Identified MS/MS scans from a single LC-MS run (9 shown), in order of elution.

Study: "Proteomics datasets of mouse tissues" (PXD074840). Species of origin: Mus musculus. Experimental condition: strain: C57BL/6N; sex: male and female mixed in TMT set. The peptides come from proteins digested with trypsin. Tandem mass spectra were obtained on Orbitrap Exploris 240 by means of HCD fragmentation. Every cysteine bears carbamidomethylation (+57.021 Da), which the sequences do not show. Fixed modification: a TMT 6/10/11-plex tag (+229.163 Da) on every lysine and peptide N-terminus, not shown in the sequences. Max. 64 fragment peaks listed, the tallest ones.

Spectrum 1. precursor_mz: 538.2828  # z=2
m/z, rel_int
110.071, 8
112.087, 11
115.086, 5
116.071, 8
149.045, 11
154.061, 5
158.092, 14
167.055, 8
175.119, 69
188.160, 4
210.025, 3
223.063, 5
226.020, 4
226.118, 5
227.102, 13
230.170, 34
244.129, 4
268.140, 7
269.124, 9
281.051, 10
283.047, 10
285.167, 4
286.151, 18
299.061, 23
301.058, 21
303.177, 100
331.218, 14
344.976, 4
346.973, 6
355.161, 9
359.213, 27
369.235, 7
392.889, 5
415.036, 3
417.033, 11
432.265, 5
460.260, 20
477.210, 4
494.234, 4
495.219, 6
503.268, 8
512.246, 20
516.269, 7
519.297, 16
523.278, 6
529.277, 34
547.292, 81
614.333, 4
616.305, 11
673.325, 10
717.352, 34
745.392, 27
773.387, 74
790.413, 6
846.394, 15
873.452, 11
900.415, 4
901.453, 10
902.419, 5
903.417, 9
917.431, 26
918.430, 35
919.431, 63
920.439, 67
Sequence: ETSPEQR
Confidence: very likely
Measured neutral mass: 1074.551 Da
Fragment matches: y1 175.119 | y2 303.177 | y4 529.277 | y5 616.305 | y6 717.352 | b1 359.213 | b2 460.260 | b3 547.292 | b5 773.387 | b6 901.453 | y1-17 158.092 | y2-18 285.167 | y2-17 286.151 | y4-17 512.246 | a1 331.218 | a2 432.265 | a3 519.297 | a5 745.392 | a6 873.452 | internal PE 227.102 | internal PEQ 355.161 | R-17 immonium 112.087 | cleaved tag 230.170

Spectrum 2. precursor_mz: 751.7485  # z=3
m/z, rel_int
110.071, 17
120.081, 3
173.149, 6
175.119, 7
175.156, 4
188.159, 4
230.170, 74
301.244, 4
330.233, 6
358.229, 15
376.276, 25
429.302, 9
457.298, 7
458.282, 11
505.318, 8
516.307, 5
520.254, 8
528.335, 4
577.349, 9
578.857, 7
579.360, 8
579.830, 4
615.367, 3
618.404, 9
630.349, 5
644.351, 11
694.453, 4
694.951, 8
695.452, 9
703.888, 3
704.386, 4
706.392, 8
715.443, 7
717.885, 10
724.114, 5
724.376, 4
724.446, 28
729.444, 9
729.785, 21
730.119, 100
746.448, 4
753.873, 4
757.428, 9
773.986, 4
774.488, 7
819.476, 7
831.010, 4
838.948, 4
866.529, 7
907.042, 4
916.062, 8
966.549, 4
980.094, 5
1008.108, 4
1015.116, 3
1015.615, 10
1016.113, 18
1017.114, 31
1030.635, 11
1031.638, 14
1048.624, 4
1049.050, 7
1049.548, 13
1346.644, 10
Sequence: VNKDNEEFLESNK
Confidence: very likely
Measured neutral mass: 2252.224 Da
Fragment matches: y1 376.276 | y3 577.349 | y4 706.392 | y5 819.476 | y6 966.549 | b4^2+ 458.282 | b6^2+ 579.830 | b7^2+ 644.351 | b8^2+ 717.885 | b10^2+ 838.948 | a1 301.244 | F immonium 120.081 | cleaved tag 230.170

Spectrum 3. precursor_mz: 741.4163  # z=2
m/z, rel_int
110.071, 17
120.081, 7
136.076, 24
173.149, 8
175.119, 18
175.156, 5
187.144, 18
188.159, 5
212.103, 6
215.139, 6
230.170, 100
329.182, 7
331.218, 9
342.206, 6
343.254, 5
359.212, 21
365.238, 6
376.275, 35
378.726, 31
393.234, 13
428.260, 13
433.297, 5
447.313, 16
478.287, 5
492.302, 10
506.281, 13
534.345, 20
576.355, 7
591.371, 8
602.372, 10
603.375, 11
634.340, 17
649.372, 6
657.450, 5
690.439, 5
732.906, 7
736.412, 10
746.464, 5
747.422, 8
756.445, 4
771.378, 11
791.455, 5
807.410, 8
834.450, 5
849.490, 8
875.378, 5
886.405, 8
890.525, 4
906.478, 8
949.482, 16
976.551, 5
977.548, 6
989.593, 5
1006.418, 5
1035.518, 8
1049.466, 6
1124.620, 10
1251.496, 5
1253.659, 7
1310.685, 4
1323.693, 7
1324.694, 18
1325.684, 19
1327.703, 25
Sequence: EFTEAVEAK
Confidence: near certain
Measured neutral mass: 1480.818 Da
Fragment matches: y1 376.275 | y2 447.313 | y3 576.355 | y5 746.464 | y7 976.551 | b1 359.212 | b2 506.281 | b5 807.410 | b6 906.478 | b7 1035.518 | a1 331.218 | a2 478.287 | precursor-17^2+ 732.906 | F immonium 120.081 | cleaved tag 230.170

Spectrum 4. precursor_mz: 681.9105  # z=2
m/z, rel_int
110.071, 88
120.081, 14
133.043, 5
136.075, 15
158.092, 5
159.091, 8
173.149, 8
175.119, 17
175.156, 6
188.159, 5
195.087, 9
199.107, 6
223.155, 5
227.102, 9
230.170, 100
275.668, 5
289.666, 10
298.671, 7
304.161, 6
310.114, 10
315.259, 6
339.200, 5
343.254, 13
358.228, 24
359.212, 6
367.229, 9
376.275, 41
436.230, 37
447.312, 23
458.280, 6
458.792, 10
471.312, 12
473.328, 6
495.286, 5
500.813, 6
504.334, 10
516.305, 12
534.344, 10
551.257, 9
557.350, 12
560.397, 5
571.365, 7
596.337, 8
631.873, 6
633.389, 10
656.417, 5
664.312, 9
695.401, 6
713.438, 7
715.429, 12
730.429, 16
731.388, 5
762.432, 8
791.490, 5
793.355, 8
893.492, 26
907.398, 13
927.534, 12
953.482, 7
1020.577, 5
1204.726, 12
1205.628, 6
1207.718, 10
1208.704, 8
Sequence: LFGTPNQK
Confidence: very likely
Measured neutral mass: 1361.806 Da
Fragment matches: y1 376.275 | y2 504.334 | y4 715.429 | b1 343.254 | a1 315.259 | F immonium 120.081 | cleaved tag 230.170

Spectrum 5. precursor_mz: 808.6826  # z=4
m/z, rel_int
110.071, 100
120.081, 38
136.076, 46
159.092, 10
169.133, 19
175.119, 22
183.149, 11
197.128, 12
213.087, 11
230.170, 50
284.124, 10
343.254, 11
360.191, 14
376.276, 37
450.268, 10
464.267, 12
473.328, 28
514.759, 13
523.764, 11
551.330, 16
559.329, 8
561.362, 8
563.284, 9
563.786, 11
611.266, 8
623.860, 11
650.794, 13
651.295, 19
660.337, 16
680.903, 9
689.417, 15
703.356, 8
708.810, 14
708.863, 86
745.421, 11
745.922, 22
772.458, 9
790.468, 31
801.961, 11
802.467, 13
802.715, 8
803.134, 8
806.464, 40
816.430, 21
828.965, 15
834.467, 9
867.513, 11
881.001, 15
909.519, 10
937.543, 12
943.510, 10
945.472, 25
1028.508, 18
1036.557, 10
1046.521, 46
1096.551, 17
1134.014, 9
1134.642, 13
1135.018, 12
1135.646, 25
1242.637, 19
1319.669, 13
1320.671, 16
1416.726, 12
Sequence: TVEEGAETPVYLALLPPDATEPHGQLVR
Confidence: very likely
Measured neutral mass: 3230.701 Da
Fragment matches: y1 175.119 | y7 806.464 | y9 1036.557 | y12 1319.669 | y12^2+ 660.337 | y13 1416.726 | y13^2+ 708.863 | b3 559.329 | b6 816.430 | b7 945.472 | b8 1046.521 | b10 1242.637 | b8-18 1028.508 | internal PDA 284.124 | internal PVY 360.191 | internal PPDATE 611.266 | H immonium 110.071 | Y immonium 136.076 | cleaved tag 230.170 | y12 isotope 1320.671

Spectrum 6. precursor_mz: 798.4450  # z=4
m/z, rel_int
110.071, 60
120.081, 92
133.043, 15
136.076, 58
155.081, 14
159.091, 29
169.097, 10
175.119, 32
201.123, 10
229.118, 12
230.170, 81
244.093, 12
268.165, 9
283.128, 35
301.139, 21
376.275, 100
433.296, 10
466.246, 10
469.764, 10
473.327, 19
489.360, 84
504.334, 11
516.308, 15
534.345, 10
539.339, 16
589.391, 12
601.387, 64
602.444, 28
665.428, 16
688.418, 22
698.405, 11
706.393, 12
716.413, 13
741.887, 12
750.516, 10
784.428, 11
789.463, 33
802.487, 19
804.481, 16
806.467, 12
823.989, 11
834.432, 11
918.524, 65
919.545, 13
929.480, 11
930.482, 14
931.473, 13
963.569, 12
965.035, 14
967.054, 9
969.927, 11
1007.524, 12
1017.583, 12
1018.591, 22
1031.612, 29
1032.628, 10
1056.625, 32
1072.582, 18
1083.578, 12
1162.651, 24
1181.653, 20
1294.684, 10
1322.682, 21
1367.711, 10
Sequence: SALQSINEWASQTTDGKLPEVTK
Confidence: very likely
Measured neutral mass: 3189.751 Da
Fragment matches: y1 376.275 | y5 802.487 | y8^2+ 665.428 | y11^2+ 823.989 | y14^2+ 967.054 | b5 716.413 | b8 1072.582 | b5-18 698.405 | a3 473.327 | a5 688.418 | W immonium 159.091 | cleaved tag 230.170

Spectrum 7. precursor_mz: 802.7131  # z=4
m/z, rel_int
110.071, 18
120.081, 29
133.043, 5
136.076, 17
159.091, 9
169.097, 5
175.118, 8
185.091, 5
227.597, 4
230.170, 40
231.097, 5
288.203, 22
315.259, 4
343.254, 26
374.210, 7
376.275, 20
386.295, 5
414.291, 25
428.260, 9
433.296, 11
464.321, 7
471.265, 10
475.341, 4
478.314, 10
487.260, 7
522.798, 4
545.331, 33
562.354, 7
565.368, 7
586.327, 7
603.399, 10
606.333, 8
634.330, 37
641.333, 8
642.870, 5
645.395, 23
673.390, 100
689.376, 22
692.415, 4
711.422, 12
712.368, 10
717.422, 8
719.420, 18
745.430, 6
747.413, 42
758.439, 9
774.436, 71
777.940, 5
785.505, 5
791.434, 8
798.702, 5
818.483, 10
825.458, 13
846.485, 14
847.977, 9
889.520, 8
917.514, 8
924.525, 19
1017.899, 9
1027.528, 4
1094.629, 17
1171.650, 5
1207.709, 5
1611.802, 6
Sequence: KLVQTTYECLMQAIDAVKPGVR
Confidence: very likely
Measured neutral mass: 3206.823 Da
Fragment matches: y1 175.118 | y4 428.260 | y7^2+ 478.314 | b4^2+ 464.321 | b6^2+ 565.368 | b8^2+ 711.422 | b9^2+ 791.434 | b10^2+ 847.977 | C(cam) immonium 133.043 | Y immonium 136.076 | cleaved tag 230.170

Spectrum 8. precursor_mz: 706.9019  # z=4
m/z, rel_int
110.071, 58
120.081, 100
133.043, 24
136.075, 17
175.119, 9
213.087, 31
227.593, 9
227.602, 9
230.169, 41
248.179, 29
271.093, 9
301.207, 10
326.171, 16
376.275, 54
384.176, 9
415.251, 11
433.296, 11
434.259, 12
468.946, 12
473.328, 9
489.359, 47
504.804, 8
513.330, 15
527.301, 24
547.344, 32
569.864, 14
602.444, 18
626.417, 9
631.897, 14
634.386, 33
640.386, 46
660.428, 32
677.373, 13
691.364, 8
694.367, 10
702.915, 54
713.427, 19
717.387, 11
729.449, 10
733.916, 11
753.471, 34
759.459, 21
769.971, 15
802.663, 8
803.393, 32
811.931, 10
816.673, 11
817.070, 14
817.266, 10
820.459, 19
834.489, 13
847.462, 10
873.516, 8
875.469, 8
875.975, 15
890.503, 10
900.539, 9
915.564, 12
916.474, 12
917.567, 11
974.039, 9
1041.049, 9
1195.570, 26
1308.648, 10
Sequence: NMAEQIIQEIYSQVQSKK
Confidence: very likely
Measured neutral mass: 2823.578 Da
Fragment matches: y1 376.275 | y7^2+ 631.897 | y8^2+ 713.427 | y9^2+ 769.971 | y10^2+ 834.489 | b5 803.393 | b6 916.474 | Y immonium 136.075 | cleaved tag 230.169

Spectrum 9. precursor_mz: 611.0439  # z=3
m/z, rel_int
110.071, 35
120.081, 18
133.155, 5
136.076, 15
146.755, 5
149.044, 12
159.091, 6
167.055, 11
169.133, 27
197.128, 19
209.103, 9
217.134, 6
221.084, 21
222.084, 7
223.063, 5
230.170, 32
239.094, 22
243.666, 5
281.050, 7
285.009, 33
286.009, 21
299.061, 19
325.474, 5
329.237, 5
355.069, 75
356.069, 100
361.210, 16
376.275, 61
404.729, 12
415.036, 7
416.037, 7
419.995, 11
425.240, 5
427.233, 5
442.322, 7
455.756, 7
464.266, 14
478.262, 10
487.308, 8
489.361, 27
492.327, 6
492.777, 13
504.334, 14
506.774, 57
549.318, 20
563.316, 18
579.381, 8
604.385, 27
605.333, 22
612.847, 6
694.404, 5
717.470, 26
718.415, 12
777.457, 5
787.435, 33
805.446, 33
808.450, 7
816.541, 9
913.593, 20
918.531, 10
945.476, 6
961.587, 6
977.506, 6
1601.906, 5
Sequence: MPFISIPVLDIK
Confidence: near certain
Measured neutral mass: 1830.110 Da
Fragment matches: y1 376.275 | y2 489.361 | y3 604.385 | y4 717.470 | y5 816.541 | y6 913.593 | b1 361.210 | b3 605.333 | b4 718.415 | b5 805.446 | b6 918.531 | b5-18 787.435 | a5 777.457 | internal PVLD 425.240 | F immonium 120.081 | cleaved tag 230.170
Likely co-fragmented peptide: VIHDNFGIVEGLMTTVHAITATQK/5 at m/z 611.54, with b2 442.322 | y2 504.334 | b3 579.381 | b4 694.404 | b5 808.450 | y7 961.587